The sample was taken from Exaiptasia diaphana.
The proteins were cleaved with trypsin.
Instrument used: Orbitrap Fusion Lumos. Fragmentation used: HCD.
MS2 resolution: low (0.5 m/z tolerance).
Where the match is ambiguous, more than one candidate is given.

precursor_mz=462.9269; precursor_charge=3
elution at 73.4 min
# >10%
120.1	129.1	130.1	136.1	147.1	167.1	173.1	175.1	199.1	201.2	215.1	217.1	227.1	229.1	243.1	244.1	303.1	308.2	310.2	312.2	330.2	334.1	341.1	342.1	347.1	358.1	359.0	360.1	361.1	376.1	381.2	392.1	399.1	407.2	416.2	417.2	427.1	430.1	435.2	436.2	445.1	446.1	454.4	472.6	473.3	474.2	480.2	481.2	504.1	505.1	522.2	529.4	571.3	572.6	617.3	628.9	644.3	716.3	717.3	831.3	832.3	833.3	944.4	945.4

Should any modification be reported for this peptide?
Yes, the peptide bears carbamidomethylation on H9.

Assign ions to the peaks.
imm. Y 136.1, y1 147.1, a2 215.1, b2 243.1, y2 310.2, b3-H2O 312.2, b3 330.2, y6 2+ 416.2, y7 2+ 472.6, y3 504.1, y3 isotope 505.1, y8 2+ 529.4, y4 617.3, y5 716.3, y5 isotope 717.3, y6 831.3, y6 isotope 832.3, y7 944.4, y7 isotope 945.4

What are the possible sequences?
IESLLDVLH(cam)YK
Certainty: 90%